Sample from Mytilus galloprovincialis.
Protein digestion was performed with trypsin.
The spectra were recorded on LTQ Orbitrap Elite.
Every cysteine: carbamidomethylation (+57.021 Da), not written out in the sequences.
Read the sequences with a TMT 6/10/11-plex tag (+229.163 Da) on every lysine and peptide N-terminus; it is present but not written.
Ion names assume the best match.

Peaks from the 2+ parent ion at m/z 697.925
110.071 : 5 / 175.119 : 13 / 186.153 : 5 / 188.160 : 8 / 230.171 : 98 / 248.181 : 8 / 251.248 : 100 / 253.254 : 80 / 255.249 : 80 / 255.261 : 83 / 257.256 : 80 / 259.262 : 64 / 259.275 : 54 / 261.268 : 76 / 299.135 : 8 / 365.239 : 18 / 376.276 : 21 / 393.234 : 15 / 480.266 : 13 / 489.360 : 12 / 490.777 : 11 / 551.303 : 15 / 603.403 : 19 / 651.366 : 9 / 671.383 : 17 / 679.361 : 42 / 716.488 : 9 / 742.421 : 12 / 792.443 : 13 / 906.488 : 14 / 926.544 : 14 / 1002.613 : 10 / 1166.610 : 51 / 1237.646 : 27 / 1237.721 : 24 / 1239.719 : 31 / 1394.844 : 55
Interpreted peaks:
* 376.276 = y1
* 489.360 = y2
* 603.403 = y3
* 716.488 = y4
* 1002.613 = y7
* 393.234 = b1
* 480.266 = b2
* 551.303 = b3
* 679.361 = b4
* 792.443 = b5
* 906.488 = b6
* 365.239 = a1
* 651.366 = a4
* 1394.844 = p
* 230.171 = tag ion
Sequence: YSAQINLK, probability 0.99
PTMs: only the fixed ones
Formula: C58[13C]8H109N13[15N]2O17
Share of listed intensity explained: 30%
Bond coverage: 7 of 7
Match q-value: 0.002
Source protein: Vitellogenin domain-containing protein (MGAL_10B060088, A0A8B6F476)
Order not shown by the fragments: none